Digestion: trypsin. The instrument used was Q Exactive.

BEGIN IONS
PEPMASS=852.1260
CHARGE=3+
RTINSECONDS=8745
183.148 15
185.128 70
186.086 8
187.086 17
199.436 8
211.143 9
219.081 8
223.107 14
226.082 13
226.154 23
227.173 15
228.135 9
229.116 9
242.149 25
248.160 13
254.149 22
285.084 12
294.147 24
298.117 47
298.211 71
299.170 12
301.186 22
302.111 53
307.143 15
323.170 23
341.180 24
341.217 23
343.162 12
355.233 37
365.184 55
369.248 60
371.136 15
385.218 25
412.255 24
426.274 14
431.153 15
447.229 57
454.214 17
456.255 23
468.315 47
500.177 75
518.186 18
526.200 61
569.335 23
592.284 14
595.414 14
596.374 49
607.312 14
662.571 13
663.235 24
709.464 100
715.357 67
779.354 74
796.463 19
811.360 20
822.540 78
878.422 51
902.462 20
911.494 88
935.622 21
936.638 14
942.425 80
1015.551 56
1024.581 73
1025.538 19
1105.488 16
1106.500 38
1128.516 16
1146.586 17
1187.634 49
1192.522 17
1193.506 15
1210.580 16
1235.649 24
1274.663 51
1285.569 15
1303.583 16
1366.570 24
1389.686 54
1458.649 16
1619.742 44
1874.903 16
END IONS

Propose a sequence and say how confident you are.
  ALLAVQILLPGVSSSYYGDEIAM[Oxidation]K | fairly high

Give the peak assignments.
{"185.13": "b2", "254.15": "internal PGV", "294.15": "y2", "298.21": "b3", "299.17": "internal AVQ", "301.19": "y3-CH4SO", "341.18": "internal PGVS", "341.22": "internal VQI", "355.23": "internal QIL", "365.18": "y3", "369.25": "b4", "412.26": "internal LAVQ", "468.32": "b5", "596.37": "b6", "607.31": "y5", "709.46": "b7", "715.36": "y7-CH4SO", "779.35": "y7", "822.54": "b8", "878.42": "y8-CH4SO", "935.62": "b9", "942.43": "y8", "1105.49": "y9", "1128.52": "y10-CH4SO", "1192.52": "y10", "1366.57": "y12", "1619.74": "y15"}

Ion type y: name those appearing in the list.
y2, y3, y5, y7, y8, y9, y10, y12 and y15.

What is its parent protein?
SLC3A1 (MEDL_48134, A0A8S3TWK2), residues 480 to 503 (shared; other genes: 1).

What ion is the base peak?
The m/z 709.464 peak is b7, meaning the first 7 residues (ALLAVQI), charge 1+.

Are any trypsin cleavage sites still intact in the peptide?
Count: 0.